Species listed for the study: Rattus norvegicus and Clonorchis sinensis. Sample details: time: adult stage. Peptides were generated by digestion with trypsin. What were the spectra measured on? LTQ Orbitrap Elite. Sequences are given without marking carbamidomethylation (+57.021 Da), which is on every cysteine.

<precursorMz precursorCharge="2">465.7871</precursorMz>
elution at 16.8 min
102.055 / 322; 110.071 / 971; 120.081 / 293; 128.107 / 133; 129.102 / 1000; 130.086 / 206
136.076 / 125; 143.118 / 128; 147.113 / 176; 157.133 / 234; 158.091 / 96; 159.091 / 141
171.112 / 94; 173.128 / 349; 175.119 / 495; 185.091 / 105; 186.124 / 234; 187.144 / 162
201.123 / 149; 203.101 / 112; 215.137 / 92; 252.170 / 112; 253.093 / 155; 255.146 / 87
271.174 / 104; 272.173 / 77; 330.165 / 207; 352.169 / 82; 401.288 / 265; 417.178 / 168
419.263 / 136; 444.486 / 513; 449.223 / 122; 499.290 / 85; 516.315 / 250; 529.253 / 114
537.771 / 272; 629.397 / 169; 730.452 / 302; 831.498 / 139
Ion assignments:
175.119,y1 +R
401.288,y3 +II
516.315,y4 +D
629.397,y5 +L
730.452,y6 +T
831.498,y7 +T
201.123,b2 +VT
158.091,y1-NH3
271.174,y2-NH3
499.290,y4-NH3
173.128,a2
330.165,TLD internal
Best match: VTTLDIIR 0.99
Mods: none; Calculated monoisotopic mass: 929.5546 Da; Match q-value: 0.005; Specificity: one end was not made by the enzyme; Order taken from the database: none